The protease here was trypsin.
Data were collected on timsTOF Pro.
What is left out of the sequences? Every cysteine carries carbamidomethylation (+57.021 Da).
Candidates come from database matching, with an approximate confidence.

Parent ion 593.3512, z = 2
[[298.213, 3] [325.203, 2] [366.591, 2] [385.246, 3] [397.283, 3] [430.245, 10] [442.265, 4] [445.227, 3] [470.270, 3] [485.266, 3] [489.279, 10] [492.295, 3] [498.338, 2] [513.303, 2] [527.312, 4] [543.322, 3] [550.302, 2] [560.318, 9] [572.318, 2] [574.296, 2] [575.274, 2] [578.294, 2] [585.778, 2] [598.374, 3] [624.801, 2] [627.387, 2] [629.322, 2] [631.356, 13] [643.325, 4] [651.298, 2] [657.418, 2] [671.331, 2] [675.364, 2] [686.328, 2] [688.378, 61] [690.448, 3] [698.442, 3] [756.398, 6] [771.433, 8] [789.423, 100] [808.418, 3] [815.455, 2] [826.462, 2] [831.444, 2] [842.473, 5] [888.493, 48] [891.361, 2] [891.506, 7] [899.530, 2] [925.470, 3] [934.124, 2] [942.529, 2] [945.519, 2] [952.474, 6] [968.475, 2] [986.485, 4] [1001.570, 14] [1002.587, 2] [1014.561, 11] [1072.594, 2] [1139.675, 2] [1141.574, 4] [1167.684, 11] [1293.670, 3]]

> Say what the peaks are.
489.279 = y5; 560.318 = y6; 631.356 = y7; 688.378 = y8; 789.423 = y9; 888.493 = y10; 1001.570 = y11; 298.213 = b3; 397.283 = b4; 385.246 = int. AIVT

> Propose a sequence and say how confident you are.
1. IAIVTGAASGLGR	99%

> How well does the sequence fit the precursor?
Error in ppm: +0.1 (calculated m/z 593.3511).

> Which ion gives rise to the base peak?
The ion observed at m/z 789.423 is y9. It represents the last 9 residues (TGAASGLGR), charge 1+.

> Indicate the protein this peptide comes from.
3-hydroxyacyl-CoA dehydrogenase type-2 (AM587_10017113, W2H2V5), residues 7 to 19.

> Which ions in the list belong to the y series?
y5, y6, y7, y8, y9, y10 and y11.